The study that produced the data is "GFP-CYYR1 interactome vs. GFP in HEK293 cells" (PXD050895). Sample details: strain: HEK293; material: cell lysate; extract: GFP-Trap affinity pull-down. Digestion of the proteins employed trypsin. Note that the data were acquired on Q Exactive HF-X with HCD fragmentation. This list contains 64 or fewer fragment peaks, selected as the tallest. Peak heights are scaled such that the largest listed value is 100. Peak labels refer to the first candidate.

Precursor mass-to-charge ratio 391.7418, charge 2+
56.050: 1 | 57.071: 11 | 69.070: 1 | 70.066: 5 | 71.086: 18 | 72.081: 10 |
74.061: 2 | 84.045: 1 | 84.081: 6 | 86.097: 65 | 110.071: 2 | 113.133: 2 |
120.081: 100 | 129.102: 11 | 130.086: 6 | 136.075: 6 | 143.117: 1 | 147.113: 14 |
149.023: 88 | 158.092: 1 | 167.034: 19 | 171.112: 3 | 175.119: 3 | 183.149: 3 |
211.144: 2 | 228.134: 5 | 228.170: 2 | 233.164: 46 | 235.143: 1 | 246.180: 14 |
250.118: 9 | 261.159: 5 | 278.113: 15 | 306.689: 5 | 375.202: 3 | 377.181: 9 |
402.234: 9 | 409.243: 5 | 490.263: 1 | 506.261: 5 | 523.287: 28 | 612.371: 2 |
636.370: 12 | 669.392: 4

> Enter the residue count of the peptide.
Residue count: 8.

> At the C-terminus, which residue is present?
That is lysine (K).

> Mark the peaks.
y1 +K 147.11; y4 +PGT 402.23; y6 +PL 612.37; y6^2 306.69; y7 +G 669.39; b2 +IG 171.11; b7 636.37; y1-18 129.10; y1-17 130.09; a2 143.12; imm(P) 70.07; imm(T) 74.06; imm(K-17) 84.08; imm(L/I) 86.10

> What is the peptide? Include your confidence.
IGPLPGTK
How sure: 98%

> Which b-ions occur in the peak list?
b2 and b7.

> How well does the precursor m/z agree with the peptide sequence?
m/z calculated: 391.7422. Resulting error: -0.9 ppm.

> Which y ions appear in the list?
y1, y4, y6 and y7.